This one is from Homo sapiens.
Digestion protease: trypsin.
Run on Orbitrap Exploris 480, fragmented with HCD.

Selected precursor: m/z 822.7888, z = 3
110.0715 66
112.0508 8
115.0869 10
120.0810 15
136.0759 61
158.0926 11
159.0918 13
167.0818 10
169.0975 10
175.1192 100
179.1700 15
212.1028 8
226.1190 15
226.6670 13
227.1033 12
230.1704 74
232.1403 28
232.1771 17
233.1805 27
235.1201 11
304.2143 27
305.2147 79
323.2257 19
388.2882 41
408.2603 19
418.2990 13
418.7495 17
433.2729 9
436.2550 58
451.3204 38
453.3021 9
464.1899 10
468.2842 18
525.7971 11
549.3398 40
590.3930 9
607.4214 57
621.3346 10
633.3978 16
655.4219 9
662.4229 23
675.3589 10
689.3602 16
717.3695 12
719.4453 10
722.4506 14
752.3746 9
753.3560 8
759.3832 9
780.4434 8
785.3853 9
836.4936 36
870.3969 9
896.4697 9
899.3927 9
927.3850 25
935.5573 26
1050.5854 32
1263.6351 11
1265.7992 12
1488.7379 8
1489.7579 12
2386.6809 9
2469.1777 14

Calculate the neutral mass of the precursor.
2465.345 Da, where the mass equals 3 times (m/z − 1.00728).

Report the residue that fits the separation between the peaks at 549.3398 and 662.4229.
It works out to 113.0831, which fits leucine or isoleucine (L/I) (residue mass 113.0841).

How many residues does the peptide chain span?
Its length is 13 residues.

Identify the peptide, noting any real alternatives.
[TMTpro]-MILGNK[TMTpro]CDM[Oxidation]NDK[TMTpro]R
Posterior probability: 0.95
Not ruled out: none close

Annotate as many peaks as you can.
158.0926: y1-NH3, 175.1192: y1, 304.2143: y2 2+, 305.2147: intact tag, 408.2603: a1, 418.7495: y4 2+, 436.2550: b1, 549.3398: b2, 590.3930: y2-NH3, 607.4214: y2, 633.3978: b6 2+, 662.4229: b3, 719.4453: b4, 722.4506: y3, 836.4936: y4, 1265.7992: b6

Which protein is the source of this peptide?
Ras-related protein Rab-8B (RAB8B, Q92930), residues 117 to 129.

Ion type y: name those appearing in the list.
y1, y2, y3 and y4.

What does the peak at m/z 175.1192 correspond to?
It is y1 at m/z 175.1192: the last residue (R), charge 1+.